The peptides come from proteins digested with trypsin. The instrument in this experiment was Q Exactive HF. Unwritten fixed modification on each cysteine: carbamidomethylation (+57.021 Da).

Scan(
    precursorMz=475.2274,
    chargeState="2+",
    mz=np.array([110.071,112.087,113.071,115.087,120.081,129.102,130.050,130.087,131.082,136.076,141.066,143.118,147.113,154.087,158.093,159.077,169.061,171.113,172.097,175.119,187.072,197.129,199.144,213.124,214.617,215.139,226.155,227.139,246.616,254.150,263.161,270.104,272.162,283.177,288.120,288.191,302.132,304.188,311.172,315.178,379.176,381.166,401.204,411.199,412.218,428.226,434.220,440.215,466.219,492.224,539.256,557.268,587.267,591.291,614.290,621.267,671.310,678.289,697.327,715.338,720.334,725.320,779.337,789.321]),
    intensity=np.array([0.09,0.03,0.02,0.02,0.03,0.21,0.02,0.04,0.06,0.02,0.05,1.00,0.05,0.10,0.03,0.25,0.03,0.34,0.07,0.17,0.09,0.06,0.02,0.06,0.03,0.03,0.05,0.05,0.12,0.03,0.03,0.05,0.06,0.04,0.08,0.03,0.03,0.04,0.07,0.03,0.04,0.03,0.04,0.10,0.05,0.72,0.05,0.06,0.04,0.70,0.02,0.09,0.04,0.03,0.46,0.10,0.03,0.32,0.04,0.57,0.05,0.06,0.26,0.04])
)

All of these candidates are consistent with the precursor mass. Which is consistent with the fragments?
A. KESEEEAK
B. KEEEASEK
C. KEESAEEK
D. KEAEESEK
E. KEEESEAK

Answer: D

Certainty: 95%
Assigned peaks:
- y1-H2O, 129.102
- y1-NH3, 130.087
- y1, 147.113
- y4^2, 246.616
- y5-H2O^2, 302.132
- b3-H2O, 311.172
- b4-H2O, 440.215
- parent-H2O^2, 466.219
- y4, 492.224
- b5, 587.267
- y5, 621.267